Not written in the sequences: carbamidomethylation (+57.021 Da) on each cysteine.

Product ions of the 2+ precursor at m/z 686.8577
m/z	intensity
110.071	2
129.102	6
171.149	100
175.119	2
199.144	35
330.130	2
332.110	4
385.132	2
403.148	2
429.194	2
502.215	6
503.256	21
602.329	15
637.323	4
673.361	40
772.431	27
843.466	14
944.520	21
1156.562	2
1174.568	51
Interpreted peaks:
129.102: y1-H2O+
171.149: a2+
199.144: b2+
330.130: int VN[+0.9840]D
332.110: int N[+0.9840]DT
403.148: int N[+0.9840]DTA
429.194: b4+
503.256: y5+
602.329: y6+
637.323: y13++
673.361: y7+
772.431: y8+
843.466: y9+
944.520: y10+
1156.562: y12-H2O+
1174.568: y12+
Possible sequences: {"VVN[+0.9840]DTAVAVNQGGK": "very strong, 98%"}
Modifications: deamidation on N3
Formula: C57H97N17O22
Calculated mass: 1371.6994 Da
Precursor mass error: +1.0 ppm
Explained intensity: 97%
Backbone bonds with an ion: 8 of 13

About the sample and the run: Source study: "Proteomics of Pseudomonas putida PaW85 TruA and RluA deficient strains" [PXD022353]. The sample under study is from Pseudomonas putida KT2440. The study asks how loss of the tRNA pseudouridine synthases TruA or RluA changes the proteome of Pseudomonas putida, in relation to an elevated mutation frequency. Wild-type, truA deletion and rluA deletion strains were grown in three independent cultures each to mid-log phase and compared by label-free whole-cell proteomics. Sample details: strain: PaW85 (KT2440 isogenic); material: whole cells; genotype: wild type; medium: M9 glucose + casamino acids; time: mid-log phase. Proteins were digested with trypsin. Source instrument: LTQ Orbitrap XL.